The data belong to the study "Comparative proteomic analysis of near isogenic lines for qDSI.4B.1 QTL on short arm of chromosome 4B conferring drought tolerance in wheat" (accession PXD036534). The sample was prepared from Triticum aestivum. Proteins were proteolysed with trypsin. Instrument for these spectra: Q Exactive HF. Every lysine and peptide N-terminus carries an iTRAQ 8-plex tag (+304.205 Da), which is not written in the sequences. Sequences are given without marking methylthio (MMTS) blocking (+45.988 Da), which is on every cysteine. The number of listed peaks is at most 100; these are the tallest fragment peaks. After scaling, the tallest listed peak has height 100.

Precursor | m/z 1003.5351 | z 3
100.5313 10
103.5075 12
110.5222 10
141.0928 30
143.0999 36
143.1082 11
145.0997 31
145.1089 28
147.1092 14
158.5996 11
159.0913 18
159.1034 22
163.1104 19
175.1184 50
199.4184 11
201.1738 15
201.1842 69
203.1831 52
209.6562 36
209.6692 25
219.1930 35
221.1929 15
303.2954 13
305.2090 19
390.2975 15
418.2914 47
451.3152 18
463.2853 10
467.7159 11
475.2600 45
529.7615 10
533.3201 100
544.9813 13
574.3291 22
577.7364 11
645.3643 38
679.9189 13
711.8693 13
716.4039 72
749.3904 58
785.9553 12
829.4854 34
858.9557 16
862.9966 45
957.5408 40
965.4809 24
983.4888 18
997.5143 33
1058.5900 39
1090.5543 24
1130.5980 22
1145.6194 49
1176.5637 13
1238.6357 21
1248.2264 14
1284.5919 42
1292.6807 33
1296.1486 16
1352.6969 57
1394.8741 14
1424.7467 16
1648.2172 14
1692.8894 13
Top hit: LN(+0.98)TDFSWDKFSTQLAAVGATAR
Reliability: 0.99
Molecular formula: C121[13C]14H210N34[15N]2O41
Error: -1.0 ppm
Matched intensity: 53%
Neutral mass: 3007.583 Da
Peak annotations: [(159.0913, "immonium W"), (175.1184, "y1"), (305.2090, "cleaved tag"), (390.2975, "a1"), (418.2914, "b1"), (475.2600, "y5"), (533.3201, "b2"), (574.3291, "y6"), (645.3643, "y7"), (716.4039, "y8"), (749.3904, "b4"), (829.4854, "y9"), (858.9557, "b9²⁺"), (862.9966, "y14²⁺"), (957.5408, "y10"), (965.4809, "b6-H2O"), (983.4888, "b6"), (1058.5900, "y11"), (1090.5543, "b13²⁺"), (1130.5980, "y18²⁺"), (1145.6194, "y12"), (1238.6357, "y20²⁺"), (1284.5919, "b8"), (1292.6807, "y13"), (1296.1486, "y21²⁺")]